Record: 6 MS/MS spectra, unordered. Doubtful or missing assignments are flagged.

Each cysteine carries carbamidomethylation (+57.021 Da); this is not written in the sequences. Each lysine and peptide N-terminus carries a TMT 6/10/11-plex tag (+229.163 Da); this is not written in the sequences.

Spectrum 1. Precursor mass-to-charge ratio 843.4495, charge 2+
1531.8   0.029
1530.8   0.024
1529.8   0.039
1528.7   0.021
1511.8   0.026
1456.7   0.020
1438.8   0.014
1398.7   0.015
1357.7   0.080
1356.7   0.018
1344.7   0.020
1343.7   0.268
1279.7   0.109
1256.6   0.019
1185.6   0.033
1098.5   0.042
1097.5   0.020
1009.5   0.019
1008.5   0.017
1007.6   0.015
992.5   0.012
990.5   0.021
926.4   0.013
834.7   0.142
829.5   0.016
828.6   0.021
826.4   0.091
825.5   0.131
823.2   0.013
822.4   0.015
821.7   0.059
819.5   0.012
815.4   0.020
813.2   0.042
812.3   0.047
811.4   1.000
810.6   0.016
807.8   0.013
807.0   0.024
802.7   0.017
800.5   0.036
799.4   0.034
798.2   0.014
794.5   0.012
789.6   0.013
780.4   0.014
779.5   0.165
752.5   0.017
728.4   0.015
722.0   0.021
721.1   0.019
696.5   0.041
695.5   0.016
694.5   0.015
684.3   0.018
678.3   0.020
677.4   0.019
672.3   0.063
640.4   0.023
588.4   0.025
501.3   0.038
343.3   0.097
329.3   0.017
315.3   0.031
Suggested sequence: IPCQDM(ox)PPTLIR
P(correct): 90%
Precursor mass error: +0.1 ppm
Bond coverage: 3 of 11
Protein's organism: Mus musculus
Residues whose order the peaks leave open: P2-M6, P7-I11
Peak annotations:
1531.8   0.029 [n/a]
1530.8   0.024 [n/a]
1529.8   0.039 [n/a]
1528.7   0.021 [n/a]
1511.8   0.026 [b11+]
1456.7   0.020 [n/a]
1438.8   0.014 [n/a]
1398.7   0.015 [n/a]
1357.7   0.080 [n/a]
1356.7   0.018 [n/a]
1344.7   0.020 [y11+ 13C]
1343.7   0.268 [y11+]
1279.7   0.109 [n/a]
1256.6   0.019 [n/a]
1185.6   0.033 [n/a]
1098.5   0.042 [n/a]
1097.5   0.020 [n/a]
1009.5   0.019 [n/a]
1008.5   0.017 [n/a]
1007.6   0.015 [n/a]
992.5   0.012 [n/a]
990.5   0.021 [b6+]
926.4   0.013 [n/a]
834.7   0.142 [precursor-H2O++]
829.5   0.016 [n/a]
828.6   0.021 [n/a]
826.4   0.091 [n/a]
825.5   0.131 [b5-H2O+ or y7-H2O+]
823.2   0.013 [n/a]
822.4   0.015 [n/a]
821.7   0.059 [n/a]
819.5   0.012 [n/a]
815.4   0.020 [a5+]
813.2   0.042 [n/a]
812.3   0.047 [n/a]
811.4   1.000 [n/a]
810.6   0.016 [n/a]
807.8   0.013 [n/a]
807.0   0.024 [n/a]
802.7   0.017 [n/a]
800.5   0.036 [n/a]
799.4   0.034 [n/a]
798.2   0.014 [n/a]
794.5   0.012 [n/a]
789.6   0.013 [n/a]
780.4   0.014 [n/a]
779.5   0.165 [n/a]
752.5   0.017 [n/a]
728.4   0.015 [n/a]
722.0   0.021 [n/a]
721.1   0.019 [n/a]
696.5   0.041 [y6+]
695.5   0.016 [n/a]
694.5   0.015 [n/a]
684.3   0.018 [n/a]
678.3   0.020 [y6-H2O+]
677.4   0.019 [n/a]
672.3   0.063 [y11++]
640.4   0.023 [n/a]
588.4   0.025 [n/a]
501.3   0.038 [n/a]
343.3   0.097 [b1+]
329.3   0.017 [n/a]
315.3   0.031 [a1+]

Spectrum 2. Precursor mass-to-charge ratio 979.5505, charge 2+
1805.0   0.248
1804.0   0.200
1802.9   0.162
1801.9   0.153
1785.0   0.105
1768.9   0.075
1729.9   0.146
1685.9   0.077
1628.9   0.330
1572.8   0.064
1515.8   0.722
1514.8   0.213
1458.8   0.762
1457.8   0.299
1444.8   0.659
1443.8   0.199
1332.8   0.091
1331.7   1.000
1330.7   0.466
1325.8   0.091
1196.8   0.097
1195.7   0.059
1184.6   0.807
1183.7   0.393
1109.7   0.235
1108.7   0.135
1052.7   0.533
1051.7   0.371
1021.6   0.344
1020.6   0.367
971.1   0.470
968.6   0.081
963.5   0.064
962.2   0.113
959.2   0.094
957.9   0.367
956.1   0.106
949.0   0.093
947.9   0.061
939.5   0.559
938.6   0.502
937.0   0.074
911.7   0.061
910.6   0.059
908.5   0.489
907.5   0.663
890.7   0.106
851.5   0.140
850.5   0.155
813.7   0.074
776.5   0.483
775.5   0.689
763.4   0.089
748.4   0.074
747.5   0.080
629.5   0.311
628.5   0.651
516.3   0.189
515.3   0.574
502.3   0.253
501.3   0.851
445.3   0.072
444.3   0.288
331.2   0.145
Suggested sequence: TIALFYLGSFDNIVR
P(correct): 99%
Precursor mass error: -0.6 ppm
Bond coverage: 10 of 14
Protein's organism: Mus musculus
Residues whose order the peaks leave open: F10-D11, N12-R15
Peak annotations:
1805.0   0.248 [n/a]
1804.0   0.200 [n/a]
1802.9   0.162 [n/a]
1801.9   0.153 [n/a]
1785.0   0.105 [n/a]
1768.9   0.075 [n/a]
1729.9   0.146 [n/a]
1685.9   0.077 [n/a]
1628.9   0.330 [n/a]
1572.8   0.064 [n/a]
1515.8   0.722 [n/a]
1514.8   0.213 [y13+]
1458.8   0.762 [n/a]
1457.8   0.299 [b11+]
1444.8   0.659 [n/a]
1443.8   0.199 [y12+]
1332.8   0.091 [n/a]
1331.7   1.000 [n/a]
1330.7   0.466 [y11+]
1325.8   0.091 [b10-NH3+]
1196.8   0.097 [n/a]
1195.7   0.059 [b9+]
1184.6   0.807 [n/a]
1183.7   0.393 [y10+]
1109.7   0.235 [n/a]
1108.7   0.135 [b8+]
1052.7   0.533 [n/a]
1051.7   0.371 [b7+]
1021.6   0.344 [n/a]
1020.6   0.367 [y9+]
971.1   0.470 [n/a]
968.6   0.081 [n/a]
963.5   0.064 [n/a]
962.2   0.113 [n/a]
959.2   0.094 [n/a]
957.9   0.367 [n/a]
956.1   0.106 [n/a]
949.0   0.093 [n/a]
947.9   0.061 [n/a]
939.5   0.559 [n/a]
938.6   0.502 [b6+]
937.0   0.074 [n/a]
911.7   0.061 [n/a]
910.6   0.059 [a6+]
908.5   0.489 [y8+ 13C]
907.5   0.663 [y8+]
890.7   0.106 [n/a]
851.5   0.140 [n/a]
850.5   0.155 [y7+]
813.7   0.074 [n/a]
776.5   0.483 [n/a]
775.5   0.689 [b5+]
763.4   0.089 [y6+]
748.4   0.074 [n/a]
747.5   0.080 [a5+]
629.5   0.311 [b4+ 13C]
628.5   0.651 [b4+]
516.3   0.189 [b3+ 13C]
515.3   0.574 [b3+]
502.3   0.253 [y4+ 13C]
501.3   0.851 [y4+]
445.3   0.072 [b2+ 13C]
444.3   0.288 [b2+]
331.2   0.145 [b1+]

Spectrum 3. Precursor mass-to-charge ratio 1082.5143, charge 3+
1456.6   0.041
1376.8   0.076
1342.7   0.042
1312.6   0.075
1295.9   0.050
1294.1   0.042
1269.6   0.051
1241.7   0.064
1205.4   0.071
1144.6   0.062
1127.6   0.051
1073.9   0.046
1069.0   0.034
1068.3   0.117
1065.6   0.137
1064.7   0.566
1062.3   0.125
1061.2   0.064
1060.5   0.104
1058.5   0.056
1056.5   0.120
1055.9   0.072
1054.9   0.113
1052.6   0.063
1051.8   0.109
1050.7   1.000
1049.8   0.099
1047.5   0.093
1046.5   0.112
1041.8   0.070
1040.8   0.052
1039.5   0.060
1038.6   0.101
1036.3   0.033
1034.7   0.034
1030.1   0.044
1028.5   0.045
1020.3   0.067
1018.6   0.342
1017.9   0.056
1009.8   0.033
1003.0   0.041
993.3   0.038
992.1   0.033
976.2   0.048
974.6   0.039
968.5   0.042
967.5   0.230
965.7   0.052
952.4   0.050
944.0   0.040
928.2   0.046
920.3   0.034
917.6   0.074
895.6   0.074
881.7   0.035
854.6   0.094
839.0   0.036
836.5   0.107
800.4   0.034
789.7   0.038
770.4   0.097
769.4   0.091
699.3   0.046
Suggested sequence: QVEVDAQQCM(ox)LEILDTAGTEQFTAM(ox)R
P(correct): 60%
Peak annotations:
1456.6   0.041 [y13+]
1376.8   0.076 [n/a]
1342.7   0.042 [n/a]
1312.6   0.075 [n/a]
1295.9   0.050 [n/a]
1294.1   0.042 [n/a]
1269.6   0.051 [b9-H2O+]
1241.7   0.064 [n/a]
1205.4   0.071 [n/a]
1144.6   0.062 [n/a]
1127.6   0.051 [n/a]
1073.9   0.046 [n/a]
1069.0   0.034 [n/a]
1068.3   0.117 [n/a]
1065.6   0.137 [n/a]
1064.7   0.566 [n/a]
1062.3   0.125 [n/a]
1061.2   0.064 [n/a]
1060.5   0.104 [y18++ or b16++]
1058.5   0.056 [n/a]
1056.5   0.120 [y9+]
1055.9   0.072 [n/a]
1054.9   0.113 [n/a]
1052.6   0.063 [n/a]
1051.8   0.109 [n/a]
1050.7   1.000 [n/a]
1049.8   0.099 [n/a]
1047.5   0.093 [n/a]
1046.5   0.112 [n/a]
1041.8   0.070 [n/a]
1040.8   0.052 [n/a]
1039.5   0.060 [n/a]
1038.6   0.101 [y9-H2O+]
1036.3   0.033 [n/a]
1034.7   0.034 [n/a]
1030.1   0.044 [n/a]
1028.5   0.045 [n/a]
1020.3   0.067 [n/a]
1018.6   0.342 [n/a]
1017.9   0.056 [n/a]
1009.8   0.033 [n/a]
1003.0   0.041 [n/a]
993.3   0.038 [n/a]
992.1   0.033 [n/a]
976.2   0.048 [n/a]
974.6   0.039 [n/a]
968.5   0.042 [n/a]
967.5   0.230 [n/a]
965.7   0.052 [n/a]
952.4   0.050 [n/a]
944.0   0.040 [n/a]
928.2   0.046 [n/a]
920.3   0.034 [n/a]
917.6   0.074 [n/a]
895.6   0.074 [n/a]
881.7   0.035 [n/a]
854.6   0.094 [n/a]
839.0   0.036 [n/a]
836.5   0.107 [n/a]
800.4   0.034 [b5+]
789.7   0.038 [n/a]
770.4   0.097 [n/a]
769.4   0.091 [y6+]
699.3   0.046 [n/a]

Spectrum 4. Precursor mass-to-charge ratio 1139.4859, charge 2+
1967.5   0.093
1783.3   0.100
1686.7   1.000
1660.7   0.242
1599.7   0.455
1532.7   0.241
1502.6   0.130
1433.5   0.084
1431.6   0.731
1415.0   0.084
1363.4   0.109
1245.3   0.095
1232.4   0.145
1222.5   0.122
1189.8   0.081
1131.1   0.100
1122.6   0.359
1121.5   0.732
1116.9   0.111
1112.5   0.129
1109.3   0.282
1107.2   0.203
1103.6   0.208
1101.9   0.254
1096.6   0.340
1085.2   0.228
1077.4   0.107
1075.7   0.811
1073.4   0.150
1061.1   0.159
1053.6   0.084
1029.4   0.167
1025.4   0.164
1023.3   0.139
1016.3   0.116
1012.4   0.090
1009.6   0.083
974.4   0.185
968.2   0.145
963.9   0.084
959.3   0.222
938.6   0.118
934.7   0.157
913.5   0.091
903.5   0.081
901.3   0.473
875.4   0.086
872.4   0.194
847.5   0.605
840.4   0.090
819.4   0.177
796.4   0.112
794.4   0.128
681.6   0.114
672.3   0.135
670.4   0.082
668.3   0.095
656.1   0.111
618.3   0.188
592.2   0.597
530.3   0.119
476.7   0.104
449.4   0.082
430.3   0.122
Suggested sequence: SCDSPAPQCGGWQCEGPR
P(correct): 90%
Precursor mass error: +0.4 ppm
Bond coverage: 8 of 17
Residues whose order the peaks leave open: S1-C2, P7-C9, G10-W12, C14-R18
Peak annotations:
1967.5   0.093 [n/a]
1783.3   0.100 [n/a]
1686.7   1.000 [y15+]
1660.7   0.242 [b13+]
1599.7   0.455 [y14+]
1532.7   0.241 [b12+]
1502.6   0.130 [y13+]
1433.5   0.084 [n/a]
1431.6   0.731 [y12+]
1415.0   0.084 [n/a]
1363.4   0.109 [n/a]
1245.3   0.095 [n/a]
1232.4   0.145 [b9+]
1222.5   0.122 [n/a]
1189.8   0.081 [n/a]
1131.1   0.100 [n/a]
1122.6   0.359 [n/a]
1121.5   0.732 [n/a]
1116.9   0.111 [n/a]
1112.5   0.129 [n/a]
1109.3   0.282 [n/a]
1107.2   0.203 [n/a]
1103.6   0.208 [n/a]
1101.9   0.254 [n/a]
1096.6   0.340 [n/a]
1085.2   0.228 [n/a]
1077.4   0.107 [n/a]
1075.7   0.811 [n/a]
1073.4   0.150 [n/a]
1061.1   0.159 [n/a]
1053.6   0.084 [n/a]
1029.4   0.167 [n/a]
1025.4   0.164 [n/a]
1023.3   0.139 [n/a]
1016.3   0.116 [n/a]
1012.4   0.090 [n/a]
1009.6   0.083 [n/a]
974.4   0.185 [n/a]
968.2   0.145 [n/a]
963.9   0.084 [n/a]
959.3   0.222 [n/a]
938.6   0.118 [n/a]
934.7   0.157 [n/a]
913.5   0.091 [n/a]
903.5   0.081 [n/a]
901.3   0.473 [y16++]
875.4   0.086 [n/a]
872.4   0.194 [n/a]
847.5   0.605 [b6+]
840.4   0.090 [n/a]
819.4   0.177 [a6+]
796.4   0.112 [n/a]
794.4   0.128 [n/a]
681.6   0.114 [n/a]
672.3   0.135 [n/a]
670.4   0.082 [n/a]
668.3   0.095 [n/a]
656.1   0.111 [n/a]
618.3   0.188 [y5+]
592.2   0.597 [b3+]
530.3   0.119 [n/a]
476.7   0.104 [n/a]
449.4   0.082 [a2+]
430.3   0.122 [n/a]

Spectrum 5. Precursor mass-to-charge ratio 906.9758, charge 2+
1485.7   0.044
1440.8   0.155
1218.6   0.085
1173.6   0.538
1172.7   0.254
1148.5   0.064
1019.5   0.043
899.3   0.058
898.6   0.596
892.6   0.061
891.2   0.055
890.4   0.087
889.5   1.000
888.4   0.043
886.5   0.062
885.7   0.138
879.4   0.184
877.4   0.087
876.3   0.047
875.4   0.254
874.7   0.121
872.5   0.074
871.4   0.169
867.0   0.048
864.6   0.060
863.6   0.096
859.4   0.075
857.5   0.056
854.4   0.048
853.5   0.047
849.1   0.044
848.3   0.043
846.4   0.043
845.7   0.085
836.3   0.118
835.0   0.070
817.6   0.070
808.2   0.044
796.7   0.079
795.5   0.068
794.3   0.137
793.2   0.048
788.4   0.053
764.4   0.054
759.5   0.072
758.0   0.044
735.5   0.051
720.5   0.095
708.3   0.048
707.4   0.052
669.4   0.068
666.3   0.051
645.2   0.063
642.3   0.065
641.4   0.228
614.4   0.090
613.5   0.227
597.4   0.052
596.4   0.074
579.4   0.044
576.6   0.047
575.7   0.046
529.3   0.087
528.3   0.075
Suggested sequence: GSPGIPGDSGYPGLPGR
P(correct): 90%
Precursor mass error: +0.1 ppm
Bond coverage: 5 of 16
Protein's organism: Mus musculus
Residues whose order the peaks leave open: G1-G4, P6-G7, D8-G10, P12-R17
Peak annotations:
1485.7   0.044 [n/a]
1440.8   0.155 [n/a]
1218.6   0.085 [n/a]
1173.6   0.538 [n/a]
1172.7   0.254 [y12+]
1148.5   0.064 [n/a]
1019.5   0.043 [n/a]
899.3   0.058 [n/a]
898.6   0.596 [n/a]
892.6   0.061 [b8-H2O+]
891.2   0.055 [n/a]
890.4   0.087 [n/a]
889.5   1.000 [n/a]
888.4   0.043 [n/a]
886.5   0.062 [n/a]
885.7   0.138 [n/a]
879.4   0.184 [n/a]
877.4   0.087 [n/a]
876.3   0.047 [n/a]
875.4   0.254 [n/a]
874.7   0.121 [n/a]
872.5   0.074 [n/a]
871.4   0.169 [n/a]
867.0   0.048 [n/a]
864.6   0.060 [n/a]
863.6   0.096 [n/a]
859.4   0.075 [n/a]
857.5   0.056 [n/a]
854.4   0.048 [n/a]
853.5   0.047 [n/a]
849.1   0.044 [n/a]
848.3   0.043 [n/a]
846.4   0.043 [n/a]
845.7   0.085 [n/a]
836.3   0.118 [n/a]
835.0   0.070 [n/a]
817.6   0.070 [n/a]
808.2   0.044 [n/a]
796.7   0.079 [n/a]
795.5   0.068 [b7+]
794.3   0.137 [n/a]
793.2   0.048 [n/a]
788.4   0.053 [n/a]
764.4   0.054 [n/a]
759.5   0.072 [y7+]
758.0   0.044 [n/a]
735.5   0.051 [n/a]
720.5   0.095 [b6-H2O+ or y15++]
708.3   0.048 [n/a]
707.4   0.052 [n/a]
669.4   0.068 [n/a]
666.3   0.051 [n/a]
645.2   0.063 [n/a]
642.3   0.065 [b5+ 13C]
641.4   0.228 [b5+]
614.4   0.090 [n/a]
613.5   0.227 [a5+]
597.4   0.052 [n/a]
596.4   0.074 [y6+]
579.4   0.044 [y6-NH3+]
576.6   0.047 [n/a]
575.7   0.046 [n/a]
529.3   0.087 [y11-H2O++]
528.3   0.075 [b4+]

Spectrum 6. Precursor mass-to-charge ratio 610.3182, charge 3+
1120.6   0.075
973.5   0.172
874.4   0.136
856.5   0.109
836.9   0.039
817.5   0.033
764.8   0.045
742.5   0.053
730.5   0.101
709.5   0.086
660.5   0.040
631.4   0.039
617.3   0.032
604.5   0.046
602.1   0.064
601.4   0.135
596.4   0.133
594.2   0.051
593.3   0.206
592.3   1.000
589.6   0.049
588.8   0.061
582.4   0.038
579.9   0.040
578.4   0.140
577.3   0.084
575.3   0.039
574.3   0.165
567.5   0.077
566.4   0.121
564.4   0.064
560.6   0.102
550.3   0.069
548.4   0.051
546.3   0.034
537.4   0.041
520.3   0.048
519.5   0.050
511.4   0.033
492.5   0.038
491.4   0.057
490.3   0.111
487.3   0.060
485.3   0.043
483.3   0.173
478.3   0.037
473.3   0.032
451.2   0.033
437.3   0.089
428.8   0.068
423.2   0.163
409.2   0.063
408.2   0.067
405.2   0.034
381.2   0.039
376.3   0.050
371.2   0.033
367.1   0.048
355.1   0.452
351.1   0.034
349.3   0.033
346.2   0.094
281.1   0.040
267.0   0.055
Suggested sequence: EAEEEGVFILHGNR
P(correct): 99%
Precursor mass error: +0.5 ppm
Bond coverage: 7 of 13
Protein's organism: Mus musculus
Residues whose order the peaks leave open: E1-E5, G12-R14
Peak annotations:
1120.6   0.075 [b8+]
973.5   0.172 [b7+]
874.4   0.136 [b6+]
856.5   0.109 [y7+]
836.9   0.039 [n/a]
817.5   0.033 [b5+]
764.8   0.045 [n/a]
742.5   0.053 [b11++]
730.5   0.101 [n/a]
709.5   0.086 [y6+]
660.5   0.040 [n/a]
631.4   0.039 [n/a]
617.3   0.032 [b9++]
604.5   0.046 [n/a]
602.1   0.064 [n/a]
601.4   0.135 [n/a]
596.4   0.133 [y5+]
594.2   0.051 [n/a]
593.3   0.206 [n/a]
592.3   1.000 [n/a]
589.6   0.049 [n/a]
588.8   0.061 [n/a]
582.4   0.038 [n/a]
579.9   0.040 [n/a]
578.4   0.140 [y5-H2O+]
577.3   0.084 [n/a]
575.3   0.039 [n/a]
574.3   0.165 [n/a]
567.5   0.077 [n/a]
566.4   0.121 [n/a]
564.4   0.064 [n/a]
560.6   0.102 [b8++]
550.3   0.069 [n/a]
548.4   0.051 [n/a]
546.3   0.034 [n/a]
537.4   0.041 [n/a]
520.3   0.048 [n/a]
519.5   0.050 [n/a]
511.4   0.033 [n/a]
492.5   0.038 [n/a]
491.4   0.057 [n/a]
490.3   0.111 [n/a]
487.3   0.060 [b7++]
485.3   0.043 [n/a]
483.3   0.173 [y4+]
478.3   0.037 [n/a]
473.3   0.032 [n/a]
451.2   0.033 [n/a]
437.3   0.089 [n/a]
428.8   0.068 [y7++]
423.2   0.163 [n/a]
409.2   0.063 [n/a]
408.2   0.067 [n/a]
405.2   0.034 [n/a]
381.2   0.039 [n/a]
376.3   0.050 [n/a]
371.2   0.033 [n/a]
367.1   0.048 [n/a]
355.1   0.452 [y6++]
351.1   0.034 [n/a]
349.3   0.033 [n/a]
346.2   0.094 [y3+]
281.1   0.040 [n/a]
267.0   0.055 [n/a]

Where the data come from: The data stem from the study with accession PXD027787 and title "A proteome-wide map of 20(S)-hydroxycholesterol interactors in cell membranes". In terms of species, the sample is from Mus musculus. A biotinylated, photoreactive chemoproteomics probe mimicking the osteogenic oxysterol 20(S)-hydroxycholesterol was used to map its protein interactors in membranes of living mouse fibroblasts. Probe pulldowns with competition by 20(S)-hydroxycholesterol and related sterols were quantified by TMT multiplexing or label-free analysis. Recorded for this sample: strain: NIH3T3; material: cell lysate; extract: biotinylated 20(S)-hydroxycholesterol probe pulldown; method: TMT6plex labelling, real-time search. Digestion: trypsin. These are CID spectra. Fragments were measured at unit resolution, so match them within 0.5 m/z.